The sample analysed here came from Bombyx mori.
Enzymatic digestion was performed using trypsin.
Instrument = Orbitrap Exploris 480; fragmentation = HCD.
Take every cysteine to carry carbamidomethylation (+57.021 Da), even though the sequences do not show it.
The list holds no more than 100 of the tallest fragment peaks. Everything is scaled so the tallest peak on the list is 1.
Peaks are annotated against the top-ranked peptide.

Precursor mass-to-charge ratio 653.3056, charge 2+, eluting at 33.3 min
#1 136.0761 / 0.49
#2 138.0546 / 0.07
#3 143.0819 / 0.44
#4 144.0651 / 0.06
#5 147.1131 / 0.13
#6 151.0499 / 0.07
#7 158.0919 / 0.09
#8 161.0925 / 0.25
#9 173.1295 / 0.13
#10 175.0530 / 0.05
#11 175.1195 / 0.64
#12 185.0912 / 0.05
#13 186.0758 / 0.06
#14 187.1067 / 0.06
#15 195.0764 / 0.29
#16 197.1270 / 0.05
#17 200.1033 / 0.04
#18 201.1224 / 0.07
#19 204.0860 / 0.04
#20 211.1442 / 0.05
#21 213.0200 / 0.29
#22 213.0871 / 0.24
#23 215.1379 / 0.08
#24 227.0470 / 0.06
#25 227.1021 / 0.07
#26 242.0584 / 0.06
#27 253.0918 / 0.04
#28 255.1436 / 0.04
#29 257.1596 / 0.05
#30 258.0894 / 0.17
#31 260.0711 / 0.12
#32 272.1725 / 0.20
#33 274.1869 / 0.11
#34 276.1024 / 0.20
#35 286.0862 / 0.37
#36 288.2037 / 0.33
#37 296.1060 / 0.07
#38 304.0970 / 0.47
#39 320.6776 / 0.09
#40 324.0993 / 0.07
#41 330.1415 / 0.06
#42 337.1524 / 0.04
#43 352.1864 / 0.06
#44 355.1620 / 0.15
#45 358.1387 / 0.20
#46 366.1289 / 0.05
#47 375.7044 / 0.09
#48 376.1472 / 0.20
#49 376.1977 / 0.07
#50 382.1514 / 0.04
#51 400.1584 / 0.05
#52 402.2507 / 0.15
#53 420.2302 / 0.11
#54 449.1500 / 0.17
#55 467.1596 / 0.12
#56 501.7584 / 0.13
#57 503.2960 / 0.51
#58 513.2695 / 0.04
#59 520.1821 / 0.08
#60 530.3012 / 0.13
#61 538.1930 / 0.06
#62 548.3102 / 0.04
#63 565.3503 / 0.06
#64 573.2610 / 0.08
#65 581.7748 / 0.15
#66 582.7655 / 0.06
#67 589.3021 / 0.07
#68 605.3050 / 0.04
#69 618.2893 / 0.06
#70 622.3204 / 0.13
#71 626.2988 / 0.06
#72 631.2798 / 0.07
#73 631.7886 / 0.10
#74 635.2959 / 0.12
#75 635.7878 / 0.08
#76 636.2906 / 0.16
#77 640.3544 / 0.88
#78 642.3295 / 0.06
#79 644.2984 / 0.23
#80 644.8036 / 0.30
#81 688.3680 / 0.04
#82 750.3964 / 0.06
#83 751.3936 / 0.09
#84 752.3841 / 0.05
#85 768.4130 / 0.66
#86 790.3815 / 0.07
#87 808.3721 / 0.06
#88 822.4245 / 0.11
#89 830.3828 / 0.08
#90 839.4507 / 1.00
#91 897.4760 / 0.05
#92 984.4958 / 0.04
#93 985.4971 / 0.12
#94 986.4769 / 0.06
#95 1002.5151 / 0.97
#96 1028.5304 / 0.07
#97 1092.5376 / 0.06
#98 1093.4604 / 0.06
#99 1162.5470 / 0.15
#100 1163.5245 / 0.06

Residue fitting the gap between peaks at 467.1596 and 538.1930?
The two peaks differ by 71.0334; this matches alanine (A), residue mass 71.0371.

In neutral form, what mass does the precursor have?
Taking the proton mass 1.00728 off the m/z and then multiplying by 2 gives 1304.597 Da.

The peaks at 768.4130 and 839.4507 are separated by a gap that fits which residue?
The step is 71.0377; alanine (A) has residue mass 71.0371 and matches it.

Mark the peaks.
839.4507 y_7; 1002.5151 y_8; 640.3544 y_5; 768.4130 y_6; 175.1195 y_1; 503.2960 y_4; 136.0761 immonium Y; 304.0970 b_2; 286.0862 b_2-H2O; 644.8036 parent-H2O++ iso1; 644.2984 parent-H2O++; 276.1024 a_2; 449.1500 b_3-H2O; 402.2507 y_3; 581.7748 y_9++; 1162.5470 y_9; 501.7584 y_8++; 467.1596 b_3; 985.4971 y_8-NH3; 822.4245 y_7-NH3; 274.1869 y_2; 420.2302 y_7++; 751.3936 y_6-NH3; 375.7044 y_6-H2O++; 320.6776 y_5++; 158.0919 y_1-NH3; 520.1821 b_4-H2O; 573.2610 y_9-NH3++; 376.1977 y_6-NH3++; 296.1060 CY-CO internal; 324.0993 CY internal; 750.3964 y_6-H2O; 144.0651 b_1; 538.1930 b_4; 257.1596 y_2-NH3; 984.4958 y_8-H2O; 200.1033 AQ internal

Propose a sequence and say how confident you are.
* (ac)-TCYAQHTQVR, probability 90%

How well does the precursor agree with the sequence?
The mass error is +2.7 ppm, as the calculated m/z is 653.3039.